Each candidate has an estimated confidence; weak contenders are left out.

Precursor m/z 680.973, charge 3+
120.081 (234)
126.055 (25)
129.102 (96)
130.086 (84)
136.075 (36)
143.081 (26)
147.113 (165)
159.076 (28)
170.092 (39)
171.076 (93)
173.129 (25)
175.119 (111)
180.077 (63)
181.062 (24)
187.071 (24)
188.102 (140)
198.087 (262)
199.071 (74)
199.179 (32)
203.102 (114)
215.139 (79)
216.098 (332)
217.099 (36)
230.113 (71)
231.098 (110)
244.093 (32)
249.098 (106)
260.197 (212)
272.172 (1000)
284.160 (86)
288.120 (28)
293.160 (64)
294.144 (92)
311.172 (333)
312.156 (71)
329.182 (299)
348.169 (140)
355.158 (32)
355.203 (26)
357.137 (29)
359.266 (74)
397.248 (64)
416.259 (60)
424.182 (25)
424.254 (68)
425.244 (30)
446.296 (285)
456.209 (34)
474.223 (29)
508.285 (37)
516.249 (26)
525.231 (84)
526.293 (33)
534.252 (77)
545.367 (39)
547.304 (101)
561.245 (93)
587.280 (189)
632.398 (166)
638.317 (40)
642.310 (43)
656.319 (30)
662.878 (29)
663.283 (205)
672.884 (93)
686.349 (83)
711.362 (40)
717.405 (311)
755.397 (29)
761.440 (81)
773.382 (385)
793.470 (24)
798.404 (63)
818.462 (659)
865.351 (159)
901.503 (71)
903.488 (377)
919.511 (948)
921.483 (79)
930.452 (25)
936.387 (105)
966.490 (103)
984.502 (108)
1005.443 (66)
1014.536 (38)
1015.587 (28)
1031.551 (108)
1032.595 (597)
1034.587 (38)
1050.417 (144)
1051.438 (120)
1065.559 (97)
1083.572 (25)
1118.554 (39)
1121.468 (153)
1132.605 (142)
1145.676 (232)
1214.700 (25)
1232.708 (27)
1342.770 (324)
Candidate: (pyro)-QHVWESDANAFSVAEDPR (very high, 99%)
Modifications: cyclisation to pyroglutamate on the N-terminus
Cleavages seen: 14 of 17
Observed mass: 2039.897 Da
Marked peaks: 272.172 = y2 | 773.382 = y7 | 120.081 = imm F | 663.283 = b5 | 587.280 = y5 | 865.351 = b7 | 1121.468 = b10 | 1050.417 = b9 | 348.169 = b3 | 175.119 = y1 | 249.098 = b2 | 936.387 = b8 | 561.245 = b10++ | 294.144 = y5++ | 686.349 = y6 | 534.252 = b4 | 516.249 = y4

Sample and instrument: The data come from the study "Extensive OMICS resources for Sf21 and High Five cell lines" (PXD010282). Species in the dataset: Spodoptera frugiperda and Trichoplusia ni. Recorded for this sample: strain: High Five; material: cells; extract: tryptic peptides, high pH reversed-phase prefractionated; method: MaxQuant Andromeda peak list, HCD FTMS. The protease here was trypsin. Multiply charged fragments may be listed at their singly charged m/z, since the data were charge-deconvoluted.